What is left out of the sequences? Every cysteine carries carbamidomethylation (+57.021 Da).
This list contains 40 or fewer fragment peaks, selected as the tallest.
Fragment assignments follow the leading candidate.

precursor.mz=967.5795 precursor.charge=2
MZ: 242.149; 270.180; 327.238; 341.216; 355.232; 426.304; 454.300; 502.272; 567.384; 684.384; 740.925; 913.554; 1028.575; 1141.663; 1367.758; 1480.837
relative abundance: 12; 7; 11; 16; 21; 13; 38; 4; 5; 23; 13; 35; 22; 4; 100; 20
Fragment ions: [(502.272, "y5+"), (913.554, "y9+"), (1028.575, "y10+ +N[+0.9840]"), (1141.663, "y11+ +L"), (1367.758, "y13+ +PE"), (684.384, "y13++"), (1480.837, "y14+ +I"), (740.925, "y14++"), (242.149, "b3+ +AIG"), (355.232, "b4+ +L"), (454.300, "b5+ +V"), (567.384, "b6+ +I"), (327.238, "a4+"), (426.304, "a5+"), (270.180, "internal GLV")]
Top hit: AIGLVIPELN[+0.9840]GKLIGAAQR - 0.90
Modifications: deamidation on N10; Formula: C87H152N24O25; Calculated mass: 1933.1360 Da; Intensity explained: 95%; Bond coverage: 8 of 18; Precursor neutral mass: 1933.144 Da; Order not fixed by the main ion series: A1-G3, P7-E8, G11-I14, G15-R19

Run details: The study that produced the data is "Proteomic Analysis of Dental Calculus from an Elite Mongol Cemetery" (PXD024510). Experimental condition: organism: Homo sapiens; material: dental calculus (archaeological); extract: SP3 protein extraction, trypsin digest. Proteins were subjected to digestion with trypsin. Measured on Q Exactive.